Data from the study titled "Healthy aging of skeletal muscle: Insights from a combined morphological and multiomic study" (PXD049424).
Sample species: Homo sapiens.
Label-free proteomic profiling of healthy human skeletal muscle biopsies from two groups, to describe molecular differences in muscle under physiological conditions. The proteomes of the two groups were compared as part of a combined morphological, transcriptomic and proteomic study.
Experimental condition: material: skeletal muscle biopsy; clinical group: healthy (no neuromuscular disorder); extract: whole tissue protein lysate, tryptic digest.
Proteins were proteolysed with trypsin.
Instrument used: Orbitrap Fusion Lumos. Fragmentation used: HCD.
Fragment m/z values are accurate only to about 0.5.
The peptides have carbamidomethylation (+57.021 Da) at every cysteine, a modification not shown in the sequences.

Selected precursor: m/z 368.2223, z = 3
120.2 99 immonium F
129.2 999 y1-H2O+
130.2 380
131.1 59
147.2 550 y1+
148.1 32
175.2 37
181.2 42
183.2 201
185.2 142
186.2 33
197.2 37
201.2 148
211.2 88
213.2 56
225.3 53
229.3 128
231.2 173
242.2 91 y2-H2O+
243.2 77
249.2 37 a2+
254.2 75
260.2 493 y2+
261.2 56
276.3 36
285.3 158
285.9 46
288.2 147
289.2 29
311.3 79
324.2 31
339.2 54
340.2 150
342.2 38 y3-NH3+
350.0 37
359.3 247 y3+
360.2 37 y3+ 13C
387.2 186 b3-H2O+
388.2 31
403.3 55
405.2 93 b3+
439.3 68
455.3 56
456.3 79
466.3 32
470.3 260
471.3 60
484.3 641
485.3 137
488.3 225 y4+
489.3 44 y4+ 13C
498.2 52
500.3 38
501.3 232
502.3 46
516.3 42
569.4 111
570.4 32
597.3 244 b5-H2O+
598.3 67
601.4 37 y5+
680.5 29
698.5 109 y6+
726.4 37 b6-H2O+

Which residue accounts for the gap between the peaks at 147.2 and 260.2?
Observed 113.0, residue mass 113.1, matched to leucine or isoleucine (L/I).

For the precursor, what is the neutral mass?
The value is 1101.645 Da, the product of (m/z − 1.00728) and 3.

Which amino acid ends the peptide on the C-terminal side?
Lysine, written K.

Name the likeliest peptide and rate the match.
EFKPIEVLK, firm, 99%

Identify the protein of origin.
Titin (TTN, Q8WZ42), residues 5325 to 5333.

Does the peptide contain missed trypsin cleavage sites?
There are none.